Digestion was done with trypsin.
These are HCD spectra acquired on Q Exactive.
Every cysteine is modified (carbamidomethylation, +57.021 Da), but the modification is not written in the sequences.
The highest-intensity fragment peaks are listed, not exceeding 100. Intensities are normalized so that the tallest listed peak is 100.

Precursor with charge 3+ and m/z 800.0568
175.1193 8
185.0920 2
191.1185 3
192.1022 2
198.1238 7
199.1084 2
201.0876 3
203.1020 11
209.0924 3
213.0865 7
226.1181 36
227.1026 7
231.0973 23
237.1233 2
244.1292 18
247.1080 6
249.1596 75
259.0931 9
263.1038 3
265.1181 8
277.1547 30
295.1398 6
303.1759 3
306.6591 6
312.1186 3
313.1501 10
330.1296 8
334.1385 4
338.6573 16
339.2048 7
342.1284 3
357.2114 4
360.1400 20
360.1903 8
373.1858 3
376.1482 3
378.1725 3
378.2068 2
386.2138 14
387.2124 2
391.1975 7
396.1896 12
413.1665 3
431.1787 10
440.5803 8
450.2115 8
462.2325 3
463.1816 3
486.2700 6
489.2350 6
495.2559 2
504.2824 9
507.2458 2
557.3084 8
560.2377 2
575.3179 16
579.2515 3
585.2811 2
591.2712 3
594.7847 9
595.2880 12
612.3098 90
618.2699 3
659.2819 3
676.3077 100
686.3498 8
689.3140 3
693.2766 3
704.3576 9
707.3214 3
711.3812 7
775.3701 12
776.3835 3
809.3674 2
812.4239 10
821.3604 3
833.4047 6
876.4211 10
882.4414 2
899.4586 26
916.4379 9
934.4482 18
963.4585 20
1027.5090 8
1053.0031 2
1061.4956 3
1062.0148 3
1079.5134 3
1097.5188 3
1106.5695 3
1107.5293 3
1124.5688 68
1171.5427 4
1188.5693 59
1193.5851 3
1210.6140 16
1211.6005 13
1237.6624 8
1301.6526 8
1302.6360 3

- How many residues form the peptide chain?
  Its length is 20 residues.

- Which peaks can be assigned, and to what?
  {"175.12": "y1", "303.18": "y2", "450.21": "y3", "579.25": "y4", "676.31": "y5", "338.66": "y5(2+)", "775.37": "y6", "876.42": "y7", "963.46": "y8", "1188.57": "y10", "594.78": "y10(2+)", "1301.65": "y11", "1061.50": "y18(2+)", "277.15": "b2", "378.21": "b3", "507.25": "b4", "707.32": "b6", "1097.52": "b9", "1210.61": "b10", "386.21": "y3-CH4SO", "612.31": "y5-CH4SO", "659.28": "y5-NH3", "306.66": "y5-CH4SO(2+)", "711.38": "y6-CH4SO", "812.42": "y7-CH4SO", "899.46": "y8-CH4SO", "1027.51": "y9-CH4SO", "1124.57": "y10-CH4SO", "1171.54": "y10-NH3", "1053.00": "y18-NH3(2+)", "360.19": "b3-H2O", "489.24": "b4-H2O", "618.27": "b5-H2O", "689.31": "b6-H2O", "1079.51": "b9-H2O", "1193.59": "b10-NH3", "249.16": "a2", "295.14": "internal PQS-H2O", "312.12": "internal EEA-H2O", "313.15": "internal PQS", "330.13": "internal EEA", "334.14": "internal AFD", "339.20": "internal LPQ", "342.13": "internal TEE-H2O", "357.21": "internal DKL", "360.14": "internal TEE", "391.20": "internal FDK", "431.18": "internal TEEA", "462.23": "internal AFDK", "463.18": "internal EAFD", "504.28": "internal FDKL", "595.29": "y10(2+) isotope"}

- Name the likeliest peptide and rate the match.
  LYTEEAFDKLPQSTVPEM(+15.99)QR
How sure: 99%

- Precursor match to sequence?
  The calculated value is m/z 800.0580, and the resulting error is -1.5 ppm.

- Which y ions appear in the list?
  y1, y2, y3, y4, y5, y6, y7, y8, y10, y11 and y18.

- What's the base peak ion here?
  m/z 676.3077 is identified as y5, representing the last 5 residues (PEMQR), charge 1+.